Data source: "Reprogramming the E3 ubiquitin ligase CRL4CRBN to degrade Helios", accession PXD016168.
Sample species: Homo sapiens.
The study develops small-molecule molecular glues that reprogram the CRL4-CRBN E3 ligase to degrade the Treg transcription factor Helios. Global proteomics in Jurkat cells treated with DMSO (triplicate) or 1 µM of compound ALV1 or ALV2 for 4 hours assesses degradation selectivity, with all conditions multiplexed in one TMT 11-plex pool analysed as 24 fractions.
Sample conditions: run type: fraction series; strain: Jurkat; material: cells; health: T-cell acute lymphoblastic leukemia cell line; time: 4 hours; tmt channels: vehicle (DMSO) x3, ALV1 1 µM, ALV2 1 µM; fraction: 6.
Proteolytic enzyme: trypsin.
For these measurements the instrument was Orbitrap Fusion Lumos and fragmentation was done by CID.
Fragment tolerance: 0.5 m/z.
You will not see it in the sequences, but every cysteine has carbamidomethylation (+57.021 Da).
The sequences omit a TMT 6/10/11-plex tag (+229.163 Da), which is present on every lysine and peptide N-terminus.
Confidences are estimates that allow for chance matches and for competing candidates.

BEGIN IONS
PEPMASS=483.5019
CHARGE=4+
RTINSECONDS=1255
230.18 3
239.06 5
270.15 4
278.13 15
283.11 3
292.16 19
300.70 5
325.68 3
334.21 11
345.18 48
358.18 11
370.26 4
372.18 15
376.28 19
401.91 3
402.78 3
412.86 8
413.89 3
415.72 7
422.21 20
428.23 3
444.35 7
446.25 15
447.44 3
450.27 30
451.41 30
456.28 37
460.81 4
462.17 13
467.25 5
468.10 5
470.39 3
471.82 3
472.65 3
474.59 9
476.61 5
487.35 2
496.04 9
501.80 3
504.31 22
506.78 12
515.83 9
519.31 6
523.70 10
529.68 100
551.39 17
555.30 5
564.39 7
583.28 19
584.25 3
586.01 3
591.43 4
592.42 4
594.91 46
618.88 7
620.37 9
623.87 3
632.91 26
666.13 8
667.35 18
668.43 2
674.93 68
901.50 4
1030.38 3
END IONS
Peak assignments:
376.28: y1+
504.31: y2+
667.35: y3+
334.21: y3++
402.78: y4++
901.50: y5+
551.39: y7++
594.91: y8++
674.93: y9++
496.04: y10+++
529.68: y11+++
345.18: b1+
446.25: b2+
583.28: b3+
292.16: b3++
372.18: b4++
415.72: b5++
1030.38: b7+
515.83: b7++
564.39: b8++
632.91: b9++
422.21: b9+++
358.18: y1-H2O+
428.23: b2-H2O+
506.78: b7-H2O++
450.27: y9+++ or b6-H2O++
447.44: b2+ 13C
584.25: b3+ 13C
668.43: y3+ 13C
Match: N[Deamidated]THCSSLPHYQK - 98%
PTMs: deamidation on N1
Molecular formula: C78[13C]8H133N21[15N]2O25S
Precursor error: +0.6 ppm
Order taken from the database: S6-L7